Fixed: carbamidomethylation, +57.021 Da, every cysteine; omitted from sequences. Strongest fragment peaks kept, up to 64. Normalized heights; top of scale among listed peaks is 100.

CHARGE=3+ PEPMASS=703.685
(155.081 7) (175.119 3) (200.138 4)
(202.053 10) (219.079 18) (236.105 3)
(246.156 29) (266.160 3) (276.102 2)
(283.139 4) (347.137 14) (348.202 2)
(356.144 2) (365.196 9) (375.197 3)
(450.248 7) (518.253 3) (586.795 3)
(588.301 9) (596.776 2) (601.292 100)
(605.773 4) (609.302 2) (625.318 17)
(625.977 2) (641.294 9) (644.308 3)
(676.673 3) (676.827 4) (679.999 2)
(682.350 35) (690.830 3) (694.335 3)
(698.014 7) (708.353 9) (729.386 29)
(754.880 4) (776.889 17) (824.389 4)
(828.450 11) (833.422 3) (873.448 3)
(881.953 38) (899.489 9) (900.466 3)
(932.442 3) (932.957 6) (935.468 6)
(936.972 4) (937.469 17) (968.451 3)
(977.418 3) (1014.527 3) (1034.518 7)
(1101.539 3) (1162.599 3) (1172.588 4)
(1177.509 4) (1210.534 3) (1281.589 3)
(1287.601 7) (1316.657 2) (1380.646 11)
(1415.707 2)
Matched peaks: 155.081 b2-CH4SO, 175.119 y1, 219.079 b2, 246.156 y2, 266.160 internal HK, 276.102 internal M(ox)Q, 283.139 b3-CH4SO, 347.137 b3, 348.202 internal PIH, 356.144 internal PEE, 365.196 y6^2, 375.197 y3, 450.248 y8^2, 586.795 y11^2, 588.301 y16^3, 596.776 b11-H2O^2, 601.292 y5, 605.773 b11^2, 641.294 b12^2, 644.308 y12^2, 679.999 y18^3, 682.350 p-CH4SO^3, 690.830 b13^2, 694.335 b6, 698.014 p-NH3^3, 708.353 y13^2, 729.386 y6, 754.880 b14^2, 776.889 y14^2, 828.450 y7, 833.422 y15^2, 873.448 y16-NH3^2, 881.953 y16^2, 899.489 y8, 932.442 b17^2, 936.972 y17-H2O^2, 937.469 b8, 1014.527 y9, 1101.539 y10, 1172.588 y11, 1210.534 b11, 1281.589 b12, 1287.601 y12, 1316.657 b13-CH4SO, 1380.646 b13, 1415.707 y13
Proposed sequence: AM(ox)QPIHKDASDAVKPEEAR
Match probability: 0.99
Competing matches: n/a
Mods: oxidation on M2
Molecular formula: C88H145N27O31S
Theoretical neutral mass: 2108.0321 Da
Share of listed intensity explained: 84%
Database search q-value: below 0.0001
Protein match: Apolipophorins (100120378, A0A7M7G5E8)
Species: Nasonia vitripennis
Neutral mass: 2108.033 Da

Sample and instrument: Source species: Nasonia vitripennis. Peptides were produced with trypsin as the protease. Acquired on Q Exactive HF.